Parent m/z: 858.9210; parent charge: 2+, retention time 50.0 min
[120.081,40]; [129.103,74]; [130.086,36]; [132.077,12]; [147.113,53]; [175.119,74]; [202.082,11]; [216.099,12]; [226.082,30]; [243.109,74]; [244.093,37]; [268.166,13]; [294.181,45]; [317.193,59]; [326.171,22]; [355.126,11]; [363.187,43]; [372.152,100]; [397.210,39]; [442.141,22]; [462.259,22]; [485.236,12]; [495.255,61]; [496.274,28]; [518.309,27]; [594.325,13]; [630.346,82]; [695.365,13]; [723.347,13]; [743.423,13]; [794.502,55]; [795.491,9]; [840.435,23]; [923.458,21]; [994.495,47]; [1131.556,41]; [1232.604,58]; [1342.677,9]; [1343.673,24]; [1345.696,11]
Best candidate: NQQ(deam)ITHANNTVSNFK, 65%; or N(deam)QQITHANNTVSNFK, 20%; or NQ(deam)QITHANNTVSNFK, 15%
From protein: Heat shock protein 105 kDa (HSPH1, Q92598) | Position in protein: 54-68 | Species: Homo sapiens
Matched peaks (top candidate): 147.113 = y1, 294.181 = y2, 495.255 = y4, 594.325 = y5, 923.458 = y8, 994.495 = y9, 1131.556 = y10, 1232.604 = y11, 1345.696 = y12, 243.109 = b2, 372.152 = b3, 485.236 = b4, 723.347 = b6, 129.103 = y1-H2O, 130.086 = y1-NH3, 226.082 = b2-NH3, 355.126 = b3-NH3, 202.082 = int. SN, 216.099 = int. NT, 120.081 = F immonium

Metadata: The sample was sourced from Homo sapiens. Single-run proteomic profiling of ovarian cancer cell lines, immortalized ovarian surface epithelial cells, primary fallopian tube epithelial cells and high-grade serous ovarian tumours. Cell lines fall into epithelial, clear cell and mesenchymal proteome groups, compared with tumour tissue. Conditions of this sample: material: cell line; strain: HEYA8. The protein sample was treated with trypsin for digestion. The experiment used HCD for fragmentation.